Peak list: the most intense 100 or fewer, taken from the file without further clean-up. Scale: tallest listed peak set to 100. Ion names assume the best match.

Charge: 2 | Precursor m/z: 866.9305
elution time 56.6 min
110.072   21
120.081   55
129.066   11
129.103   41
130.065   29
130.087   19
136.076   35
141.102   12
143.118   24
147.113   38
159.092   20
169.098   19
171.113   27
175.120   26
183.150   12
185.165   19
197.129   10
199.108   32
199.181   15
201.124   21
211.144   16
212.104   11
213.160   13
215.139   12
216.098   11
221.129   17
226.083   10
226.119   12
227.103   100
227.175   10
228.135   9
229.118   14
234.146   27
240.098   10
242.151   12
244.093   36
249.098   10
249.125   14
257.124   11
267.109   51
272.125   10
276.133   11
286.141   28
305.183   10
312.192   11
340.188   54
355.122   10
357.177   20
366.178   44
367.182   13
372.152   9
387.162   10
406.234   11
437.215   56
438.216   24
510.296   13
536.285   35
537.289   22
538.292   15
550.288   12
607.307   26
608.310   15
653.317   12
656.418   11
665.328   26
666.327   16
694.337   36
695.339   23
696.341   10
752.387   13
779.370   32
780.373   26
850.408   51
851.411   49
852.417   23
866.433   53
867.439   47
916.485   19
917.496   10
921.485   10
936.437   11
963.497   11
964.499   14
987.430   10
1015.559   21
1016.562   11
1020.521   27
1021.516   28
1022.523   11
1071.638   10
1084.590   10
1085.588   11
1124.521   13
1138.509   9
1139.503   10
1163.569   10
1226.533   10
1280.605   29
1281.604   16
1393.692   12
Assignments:
m/z 147.113: y1 +K
m/z 653.317: y5
m/z 752.387: y6 +V
m/z 1124.521: y9 +QED
m/z 1280.605: y11 +GV
m/z 1393.692: y12 +L
m/z 227.103: b2 +(+26)-EA
m/z 340.188: b3 +L
m/z 510.296: b5 +LG
m/z 129.103: y1-H2O
m/z 130.087: y1-NH3
m/z 199.108: a2
m/z 312.192: a3
m/z 357.177: int. VQE
m/z 136.076: Y immonium
m/z 1281.604: y11 isotope
Likeliest peptide: (+26)-EALLGVQEDVDEYVK
Probability: 0.90
PTMs: an acetaldehyde adduct on the N-terminus; Theoretical neutral mass: 1731.8567 Da; Bond coverage: 8 of 14; Protein: Reticulocalbin-2 (RCN2, Q14257); Order not fixed by the main ion series: E1-A2, Q7-D9, D11-V14

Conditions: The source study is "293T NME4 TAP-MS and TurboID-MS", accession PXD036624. This sample is of Homo sapiens origin. HEK293T cells stably expressing NME4 fused to an SFB triple tag or to TurboID were used. Interacting proteins were identified by tandem affinity purification-MS or by proximity biotinylation-MS, with two runs each. Digestion of the proteins employed trypsin. These are HCD spectra acquired on Q Exactive HF.